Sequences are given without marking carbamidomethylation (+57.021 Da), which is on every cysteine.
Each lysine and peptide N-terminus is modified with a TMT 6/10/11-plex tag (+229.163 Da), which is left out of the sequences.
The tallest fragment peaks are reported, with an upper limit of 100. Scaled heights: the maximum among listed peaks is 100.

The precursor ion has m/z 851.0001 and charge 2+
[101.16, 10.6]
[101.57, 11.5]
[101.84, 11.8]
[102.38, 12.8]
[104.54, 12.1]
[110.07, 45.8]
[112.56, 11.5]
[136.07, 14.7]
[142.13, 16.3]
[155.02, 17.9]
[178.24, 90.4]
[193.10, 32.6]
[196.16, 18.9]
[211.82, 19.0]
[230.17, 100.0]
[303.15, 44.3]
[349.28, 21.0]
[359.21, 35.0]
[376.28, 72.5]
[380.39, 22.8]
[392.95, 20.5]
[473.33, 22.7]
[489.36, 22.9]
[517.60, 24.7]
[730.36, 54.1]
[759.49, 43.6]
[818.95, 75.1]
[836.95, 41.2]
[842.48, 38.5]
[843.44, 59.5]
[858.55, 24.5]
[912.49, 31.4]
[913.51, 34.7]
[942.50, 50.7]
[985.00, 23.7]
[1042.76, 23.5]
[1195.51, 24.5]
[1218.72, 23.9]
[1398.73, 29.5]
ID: EQNELVAQALK
Probability: 0.99
Modifications: only the fixed ones
Explained intensity: 39%
Backbone bonds with an ion: 6 of 10
Source protein: J domain-containing protein (DNAJC13, A0ABI8A840)
Position in protein: 2126-2136
Species: Felis catus
Precursor neutral mass: 1699.986 Da
Residues whose order the peaks leave open: Q2-E4, A7-A9
Interpreted peaks:
* 376.28 = y1+
* 489.36 = y2+
* 759.49 = y5+
* 858.55 = y6+
* 359.21 = b1+
* 730.36 = b4+
* 843.44 = b5+
* 942.50 = b6+
* 842.48 = p-NH3++
* 230.17 = cleaved tag

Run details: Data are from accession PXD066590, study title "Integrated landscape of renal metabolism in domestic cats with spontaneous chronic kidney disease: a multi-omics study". Sample source (organism): Felis catus. Proteins were proteolysed with trypsin. The measurements were made on Orbitrap Fusion Lumos.